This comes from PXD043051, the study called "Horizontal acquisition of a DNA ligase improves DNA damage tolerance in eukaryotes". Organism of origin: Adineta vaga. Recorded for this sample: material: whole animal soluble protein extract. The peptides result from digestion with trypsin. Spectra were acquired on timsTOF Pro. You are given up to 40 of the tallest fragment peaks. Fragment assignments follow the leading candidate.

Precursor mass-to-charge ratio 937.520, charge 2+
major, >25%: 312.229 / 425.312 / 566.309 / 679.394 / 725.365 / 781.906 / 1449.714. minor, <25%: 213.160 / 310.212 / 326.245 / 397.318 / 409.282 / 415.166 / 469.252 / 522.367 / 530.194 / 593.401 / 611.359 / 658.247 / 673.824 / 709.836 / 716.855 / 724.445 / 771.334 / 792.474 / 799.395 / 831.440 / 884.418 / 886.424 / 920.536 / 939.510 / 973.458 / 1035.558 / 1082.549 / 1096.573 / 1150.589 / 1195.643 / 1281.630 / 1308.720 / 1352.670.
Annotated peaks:
mz,ion
469.252,y3
566.309,y4
679.394,y5
792.474,y6
920.536,y7
1035.558,y8
1150.589,y9
1281.630,y10
1352.670,y11
1449.714,y12
725.365,y12(2+)
781.906,y13(2+)
831.440,y14(2+)
213.160,b2
312.229,b3
425.312,b4
522.367,b5
593.401,b6
724.445,b7
1082.549,b10
1195.643,b11
1308.720,b12
716.855,y12-NH3(2+)
397.318,a4
310.212,internal-VLP
409.282,internal-VVLP
415.166,internal-PAMD
530.194,internal-PAMDD
658.247,internal-PAMDDQ
Candidate peptides: {"LVVLPAMDDQLLPFFR": 0.99}
Mods: none
Formula: C89H140N20O22S
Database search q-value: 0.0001
Precursor neutral mass: 1873.025 Da